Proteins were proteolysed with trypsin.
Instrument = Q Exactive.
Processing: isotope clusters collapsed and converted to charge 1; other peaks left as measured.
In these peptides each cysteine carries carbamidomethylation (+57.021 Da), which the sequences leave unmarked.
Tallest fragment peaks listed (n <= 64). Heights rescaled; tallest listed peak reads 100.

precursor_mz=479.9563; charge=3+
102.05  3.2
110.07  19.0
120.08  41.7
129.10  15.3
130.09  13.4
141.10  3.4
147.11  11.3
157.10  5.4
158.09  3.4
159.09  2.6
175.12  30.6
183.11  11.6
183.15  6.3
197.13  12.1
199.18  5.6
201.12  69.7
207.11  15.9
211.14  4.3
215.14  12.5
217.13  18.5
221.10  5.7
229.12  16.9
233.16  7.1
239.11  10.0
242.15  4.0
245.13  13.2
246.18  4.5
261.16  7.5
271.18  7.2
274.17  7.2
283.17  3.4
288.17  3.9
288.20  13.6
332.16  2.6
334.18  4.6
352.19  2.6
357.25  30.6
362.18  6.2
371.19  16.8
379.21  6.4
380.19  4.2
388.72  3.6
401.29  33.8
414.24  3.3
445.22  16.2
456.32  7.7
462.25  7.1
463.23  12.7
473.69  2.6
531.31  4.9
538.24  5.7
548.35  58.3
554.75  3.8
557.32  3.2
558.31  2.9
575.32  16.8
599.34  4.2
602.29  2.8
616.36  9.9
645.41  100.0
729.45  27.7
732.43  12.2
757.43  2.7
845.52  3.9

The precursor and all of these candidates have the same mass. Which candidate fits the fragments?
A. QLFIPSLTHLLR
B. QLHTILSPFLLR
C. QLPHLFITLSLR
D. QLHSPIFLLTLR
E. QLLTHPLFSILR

QLHTILSPFLLR, labeled B.

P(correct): 99%
Fragment annotation:
* 175.12 = y1
* 288.20 = y2
* 401.29 = y3
* 548.35 = y4
* 645.41 = y5
* 732.43 = y6
* 845.52 = y7
* 242.15 = b2
* 379.21 = b3
* 158.09 = y1-NH3
* 271.18 = y2-NH3
* 362.18 = b3-NH3
* 462.25 = b4-H2O
* 463.23 = b4-NH3
* 575.32 = b5-H2O
* 288.17 = b5-H2O^2
* 388.72 = b7-NH3^2
* 183.11 = internal LS-H2O
* 197.13 = internal TI-H2O
* 201.12 = internal LS
* 215.14 = internal TI
* 217.13 = internal PF-CO
* 221.10 = internal HT-H2O
* 233.16 = internal FL-CO
* 239.11 = internal HT
* 245.13 = internal PF
* 261.16 = internal FL
* 332.16 = internal SPF
* 334.18 = internal LHT-H2O
* 352.19 = internal LHT
* 110.07 = imm H
* 120.08 = imm F